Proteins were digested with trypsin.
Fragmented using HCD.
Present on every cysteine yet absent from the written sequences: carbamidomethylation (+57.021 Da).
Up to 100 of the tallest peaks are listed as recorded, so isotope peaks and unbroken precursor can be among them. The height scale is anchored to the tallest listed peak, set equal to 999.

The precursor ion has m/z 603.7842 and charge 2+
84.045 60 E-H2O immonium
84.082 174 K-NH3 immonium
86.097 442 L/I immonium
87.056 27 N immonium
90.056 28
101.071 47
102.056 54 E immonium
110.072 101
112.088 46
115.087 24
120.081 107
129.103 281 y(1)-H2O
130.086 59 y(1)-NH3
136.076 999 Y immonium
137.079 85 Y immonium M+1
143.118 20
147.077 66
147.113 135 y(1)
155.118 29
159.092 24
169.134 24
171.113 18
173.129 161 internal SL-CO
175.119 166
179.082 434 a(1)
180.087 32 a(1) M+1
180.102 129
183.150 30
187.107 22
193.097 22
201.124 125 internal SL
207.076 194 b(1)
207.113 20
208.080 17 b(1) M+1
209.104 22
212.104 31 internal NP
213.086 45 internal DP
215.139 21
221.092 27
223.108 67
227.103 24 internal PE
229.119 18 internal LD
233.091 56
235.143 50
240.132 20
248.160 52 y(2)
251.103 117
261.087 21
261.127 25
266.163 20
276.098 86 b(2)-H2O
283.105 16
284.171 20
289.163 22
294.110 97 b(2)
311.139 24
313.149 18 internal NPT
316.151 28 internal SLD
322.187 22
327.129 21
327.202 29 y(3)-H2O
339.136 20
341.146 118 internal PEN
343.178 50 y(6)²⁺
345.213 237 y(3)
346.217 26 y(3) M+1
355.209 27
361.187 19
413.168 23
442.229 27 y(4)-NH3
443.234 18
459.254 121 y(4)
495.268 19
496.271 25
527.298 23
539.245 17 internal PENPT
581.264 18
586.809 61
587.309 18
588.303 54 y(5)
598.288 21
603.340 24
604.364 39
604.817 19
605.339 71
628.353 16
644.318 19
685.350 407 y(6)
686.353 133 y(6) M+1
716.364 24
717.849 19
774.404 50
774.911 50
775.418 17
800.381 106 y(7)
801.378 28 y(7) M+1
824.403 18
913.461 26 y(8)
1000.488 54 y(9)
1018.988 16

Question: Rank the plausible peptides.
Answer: (carb)-YSLDPENPTK
Reliability: near certain, 99%

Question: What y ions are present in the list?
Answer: y1, y2, y3, y4, y5, y6, y7, y8 and y9.